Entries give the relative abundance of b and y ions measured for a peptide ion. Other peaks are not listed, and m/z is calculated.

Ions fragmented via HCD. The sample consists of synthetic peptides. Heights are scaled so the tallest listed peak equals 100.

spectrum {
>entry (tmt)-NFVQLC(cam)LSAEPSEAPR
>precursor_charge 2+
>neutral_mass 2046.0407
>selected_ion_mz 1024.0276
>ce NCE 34
# m/z|RA|label
175.12|14|y1
272.17|24|y2
343.21|49|y3
344.21|52|b1
491.28|67|b2
590.35|52|b3
656.34|100|y6
718.41|54|b4
831.49|31|b5
856.42|17|y8
943.45|32|y9
991.52|33|b6
1056.53|14|y10
1104.61|20|b7
1191.64|14|b8
1216.56|43|y11
1329.65|27|y12
1391.72|33|b10
1457.71|50|y13
1556.77|17|y14
1704.85|15|b13
}

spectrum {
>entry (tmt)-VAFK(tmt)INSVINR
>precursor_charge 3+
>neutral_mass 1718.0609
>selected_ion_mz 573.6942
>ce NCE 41
# m/z|RA|label
175.12|100|y1
289.16|14|y2
329.24|61|b1
400.28|48|b2
402.25|13|y3
452.80|69|b4^2
501.31|10|y4
509.35|31|b5^2
547.34|18|b3
566.37|60|b6^2
586.87|10|y8^2
588.35|19|y5
609.88|100|b7^2
659.42|42|b8^2
660.40|28|y9^2
695.92|59|y10^2
702.39|32|y6
715.96|13|b9^2
772.98|30|b10^2
815.47|28|y7
904.60|2|b4
1131.73|2|b6
1172.73|4|y8
1319.80|2|y9
1390.84|12|y10
}

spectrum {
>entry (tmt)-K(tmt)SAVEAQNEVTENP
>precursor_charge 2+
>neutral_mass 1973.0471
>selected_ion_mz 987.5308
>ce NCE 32
# m/z|RA|label
116.07|2|y1
230.11|8|y2
586.86|13|b7^2
587.43|4|b1
643.88|19|b8^2
708.40|100|b9^2
745.50|4|b3
757.93|70|b10^2
808.46|33|b11^2
844.57|6|b4
872.98|35|b12^2
930.00|49|b13^2
973.61|10|b5
1044.65|6|b6
1172.70|7|b7
1286.75|5|b8
1415.79|9|b9
1514.86|5|b10
}

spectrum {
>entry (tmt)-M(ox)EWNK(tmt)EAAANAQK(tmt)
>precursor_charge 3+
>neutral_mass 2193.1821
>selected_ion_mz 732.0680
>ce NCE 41
# m/z|RA|label
376.28|100|y1
377.21|8|b1
504.33|43|y2
506.25|10|b2
575.37|54|y3
689.41|55|y4
694.92|20|y9^2
717.88|8|b8^2
751.94|16|y10^2
760.45|50|y5
831.49|42|y6
844.98|18|y11^2
902.53|42|y7
909.50|22|y12^2
1031.57|31|y8
}

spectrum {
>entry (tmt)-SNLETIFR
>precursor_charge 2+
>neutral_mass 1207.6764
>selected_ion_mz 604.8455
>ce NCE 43
# m/z|RA|label
175.12|100|y1
317.20|21|b1
322.19|17|y2
431.25|43|b2
435.27|6|y3
536.32|23|y4
544.33|35|b3
665.36|6|y5
673.37|70|b4
774.42|52|b5
778.45|8|y6
887.50|8|b6
892.49|5|y7
}

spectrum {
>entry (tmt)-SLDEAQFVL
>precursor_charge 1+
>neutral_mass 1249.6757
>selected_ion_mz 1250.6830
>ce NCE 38
# m/z|RA|label
231.17|9|y2
317.20|45|b1
430.29|18|b2
545.31|100|b3
674.36|59|b4
745.39|39|b5
873.45|36|b6
1020.52|6|b7
}

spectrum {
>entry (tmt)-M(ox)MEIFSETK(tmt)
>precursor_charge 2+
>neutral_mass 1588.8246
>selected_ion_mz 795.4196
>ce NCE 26
# m/z|RA|label
376.28|56|y1
377.21|46|b1
477.32|73|y2
508.25|14|b2
606.37|31|y3
637.29|41|b3
693.40|69|y4
750.37|35|b4
840.47|100|y5
897.44|22|b5
953.55|62|y6
984.47|8|b6
1082.59|40|y7
1113.52|16|b7
1213.63|65|y8
}

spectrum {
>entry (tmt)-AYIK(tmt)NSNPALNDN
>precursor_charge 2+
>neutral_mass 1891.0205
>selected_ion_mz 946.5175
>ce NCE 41
# m/z|RA|label
133.06|4|y1
248.09|6|y2
301.21|39|b1
362.13|4|y3
464.27|36|b2
475.21|1|y4
568.35|20|b6^2
577.35|17|b3
625.37|100|b7^2
643.30|3|y6
673.90|21|b8^2
709.41|19|b9^2
765.96|1|b10^2
822.98|2|b11^2
880.49|1|b12^2
934.61|4|b4
1048.66|5|b5
1135.69|2|b6
1249.73|6|b7
}

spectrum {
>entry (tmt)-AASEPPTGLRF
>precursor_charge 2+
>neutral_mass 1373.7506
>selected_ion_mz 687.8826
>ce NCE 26
# m/z|RA|label
301.21|12|b1
372.24|12|b2
459.28|7|b3
492.29|2|y4
588.32|98|b4
605.34|23|b10^2
685.37|5|b5
787.45|100|y7
883.47|5|b7
916.49|3|y8
940.49|7|b8
1003.52|10|y9
1053.58|4|b9
1074.56|13|y10
}

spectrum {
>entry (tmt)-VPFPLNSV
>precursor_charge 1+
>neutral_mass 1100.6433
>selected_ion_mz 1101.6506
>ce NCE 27
# m/z|RA|label
319.16|3|y3
329.24|45|b1
426.29|4|b2
529.30|62|y5
573.36|44|b3
670.41|1|b4
676.37|5|y6
773.42|100|y7
783.50|11|b5
897.54|9|b6
984.57|7|b7
}

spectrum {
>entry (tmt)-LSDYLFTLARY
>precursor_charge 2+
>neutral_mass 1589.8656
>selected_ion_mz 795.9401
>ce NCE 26
# m/z|RA|label
338.18|2|y2
343.25|30|b1
409.22|4|y3
430.29|9|b2
522.30|4|y4
545.31|100|b3
705.40|48|b10^2
708.38|13|b4
770.42|10|y6
821.46|24|b5
883.50|10|y7
968.53|15|b6
1046.57|61|y8
1069.58|10|b7
1161.59|6|y9
1182.66|5|b8
1248.63|25|y10
}

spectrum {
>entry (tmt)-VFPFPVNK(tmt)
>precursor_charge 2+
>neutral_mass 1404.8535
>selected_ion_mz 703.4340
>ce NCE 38
# m/z|RA|label
329.24|100|b1
343.72|10|y4^2
376.28|24|y1
417.26|3|y5^2
465.78|2|y6^2
476.31|76|b2
490.32|34|y2
539.32|7|y7^2
573.36|6|b3
589.39|6|y3
686.44|100|y4
720.43|23|b4
833.51|15|y5
916.55|4|b6
930.56|60|y6
1077.63|25|y7
}

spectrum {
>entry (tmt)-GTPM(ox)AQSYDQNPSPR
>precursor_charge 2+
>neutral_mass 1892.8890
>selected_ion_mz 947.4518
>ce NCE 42
# m/z|RA|label
175.12|14|y1
272.17|29|y2
287.19|59|b1
359.20|4|y3
388.24|76|b2
456.26|47|y4
570.30|12|y5
632.33|4|b4
698.36|100|y6
703.36|2|b5
813.38|6|y7
831.42|3|b6
976.45|7|y8
1063.48|9|y9
1191.54|3|y10
1262.58|8|y11
}

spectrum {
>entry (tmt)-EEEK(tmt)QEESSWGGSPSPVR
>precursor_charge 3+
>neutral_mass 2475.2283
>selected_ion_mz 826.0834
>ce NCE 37
# m/z|RA|label
175.12|100|y1
359.21|34|b1
371.24|22|y3
458.27|8|y4
487.78|27|b4^2
488.26|31|b2
551.81|29|b5^2
555.32|34|y5
616.33|59|b6^2
617.30|27|b3
642.36|14|y6
680.85|62|b7^2
699.38|21|y7
724.37|44|b8^2
756.40|75|y8
767.89|45|b9^2
860.93|14|b10^2
889.44|24|b11^2
917.95|34|b12^2
930.48|32|y15^2
942.48|45|y9
961.46|39|b13^2
995.00|21|y16^2
1009.99|7|b14^2
1029.51|40|y10
1053.51|19|b15^2
1059.52|21|y17^2
1116.54|63|y11
1151.57|60|b17^2
1245.59|38|y12
1374.63|31|y13
1502.69|21|y14
}